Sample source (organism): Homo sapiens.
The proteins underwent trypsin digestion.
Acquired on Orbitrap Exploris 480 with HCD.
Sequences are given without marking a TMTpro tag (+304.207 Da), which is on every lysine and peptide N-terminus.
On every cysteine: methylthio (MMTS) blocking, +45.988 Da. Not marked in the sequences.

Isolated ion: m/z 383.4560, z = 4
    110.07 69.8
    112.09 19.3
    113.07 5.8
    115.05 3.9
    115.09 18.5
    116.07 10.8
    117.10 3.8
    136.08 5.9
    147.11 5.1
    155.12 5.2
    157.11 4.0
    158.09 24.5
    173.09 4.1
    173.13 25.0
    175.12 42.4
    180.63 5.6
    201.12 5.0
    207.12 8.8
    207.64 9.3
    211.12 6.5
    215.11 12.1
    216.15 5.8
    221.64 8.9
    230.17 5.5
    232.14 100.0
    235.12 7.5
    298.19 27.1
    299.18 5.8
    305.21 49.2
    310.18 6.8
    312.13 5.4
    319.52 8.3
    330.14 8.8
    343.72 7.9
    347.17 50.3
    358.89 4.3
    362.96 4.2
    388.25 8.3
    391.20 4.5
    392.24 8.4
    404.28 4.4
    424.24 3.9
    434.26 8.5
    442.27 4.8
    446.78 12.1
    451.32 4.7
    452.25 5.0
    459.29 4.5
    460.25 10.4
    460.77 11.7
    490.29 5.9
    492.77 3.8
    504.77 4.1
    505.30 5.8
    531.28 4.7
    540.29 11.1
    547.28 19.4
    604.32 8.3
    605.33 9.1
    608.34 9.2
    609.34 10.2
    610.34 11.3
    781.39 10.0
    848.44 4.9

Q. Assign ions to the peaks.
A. {"immonium H": 110.07, "immonium R-NH3": 112.09, "y(1)-H2O": 157.11, "y(1)-NH3": 158.09, "int. SI-CO": 173.13, "y(1)": 175.12, "int. SI": 201.12, "int. PH-CO": 207.12, "y(2)-NH3": 215.11, "y(2)": 232.14, "int. PH": 235.12, "int. AAR": 299.18, "cleaved tag": 305.21, "y(3)-NH3": 330.14, "y(3)": 347.17, "y(7)^2": 391.20, "b(5)^2": 424.24, "b(1)": 452.25, "b(2)-CH4SO": 459.29, "y(4)": 460.25, "b(6)^2": 492.77, "y(9)^2": 504.77, "y(10)-H2O^2": 531.28, "y(10)^2": 540.29, "y(5)": 547.28, "y(7)": 781.39}

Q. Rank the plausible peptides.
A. M[+15.9949]AARPHSIDGR
Assignment confidence: secure

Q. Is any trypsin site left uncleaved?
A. Missed sites: 0.